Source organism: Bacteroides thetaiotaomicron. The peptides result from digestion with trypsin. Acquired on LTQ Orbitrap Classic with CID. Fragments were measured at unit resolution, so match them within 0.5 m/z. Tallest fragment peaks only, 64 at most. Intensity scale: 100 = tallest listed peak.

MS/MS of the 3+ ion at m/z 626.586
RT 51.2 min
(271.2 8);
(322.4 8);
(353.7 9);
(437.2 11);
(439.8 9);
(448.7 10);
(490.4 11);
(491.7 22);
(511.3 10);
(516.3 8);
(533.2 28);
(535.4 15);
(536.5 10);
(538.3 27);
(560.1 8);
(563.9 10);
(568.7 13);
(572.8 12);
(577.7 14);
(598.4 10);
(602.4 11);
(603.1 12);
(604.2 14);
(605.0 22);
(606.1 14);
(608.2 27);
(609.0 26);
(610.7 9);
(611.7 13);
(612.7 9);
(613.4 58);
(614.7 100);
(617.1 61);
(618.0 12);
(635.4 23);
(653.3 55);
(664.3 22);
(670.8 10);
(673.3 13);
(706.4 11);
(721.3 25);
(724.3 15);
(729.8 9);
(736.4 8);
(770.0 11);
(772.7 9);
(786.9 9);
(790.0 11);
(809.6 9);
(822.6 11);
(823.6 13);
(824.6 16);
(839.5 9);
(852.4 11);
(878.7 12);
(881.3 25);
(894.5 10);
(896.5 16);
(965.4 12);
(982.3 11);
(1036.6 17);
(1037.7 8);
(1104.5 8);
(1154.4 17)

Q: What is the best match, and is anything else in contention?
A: VGMNMSNFTGDADTDM(+15.99)R - confident

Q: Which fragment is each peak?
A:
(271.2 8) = n/a;
(322.4 8) = y2;
(353.7 9) = n/a;
(437.2 11) = y3;
(439.8 9) = n/a;
(448.7 10) = y8^2;
(490.4 11) = n/a;
(491.7 22) = b9^2;
(511.3 10) = n/a;
(516.3 8) = b5-17;
(533.2 28) = b5;
(535.4 15) = n/a;
(536.5 10) = n/a;
(538.3 27) = y4;
(560.1 8) = n/a;
(563.9 10) = n/a;
(568.7 13) = n/a;
(572.8 12) = y10^2;
(577.7 14) = b11^2;
(598.4 10) = n/a;
(602.4 11) = n/a;
(603.1 12) = n/a;
(604.2 14) = n/a;
(605.0 22) = n/a;
(606.1 14) = n/a;
(608.2 27) = n/a;
(609.0 26) = n/a;
(610.7 9) = n/a;
(611.7 13) = n/a;
(612.7 9) = n/a;
(613.4 58) = b12^2;
(614.7 100) = n/a;
(617.1 61) = n/a;
(618.0 12) = n/a;
(635.4 23) = n/a;
(653.3 55) = y5;
(664.3 22) = n/a;
(670.8 10) = b13^2;
(673.3 13) = y12^2;
(706.4 11) = y6-18 or a7;
(721.3 25) = b14^2;
(724.3 15) = y6;
(729.8 9) = n/a;
(736.4 8) = n/a;
(770.0 11) = b15-18^2;
(772.7 9) = n/a;
(786.9 9) = n/a;
(790.0 11) = n/a;
(809.6 9) = n/a;
(822.6 11) = n/a;
(823.6 13) = n/a;
(824.6 16) = n/a;
(839.5 9) = y7;
(852.4 11) = b16^2 or y15-18^2;
(878.7 12) = n/a;
(881.3 25) = n/a;
(894.5 10) = n/a;
(896.5 16) = y8;
(965.4 12) = n/a;
(982.3 11) = b9;
(1036.6 17) = n/a;
(1037.7 8) = n/a;
(1104.5 8) = n/a;
(1154.4 17) = b11

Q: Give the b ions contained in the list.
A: b5, b9, b11, b12, b13 and b14.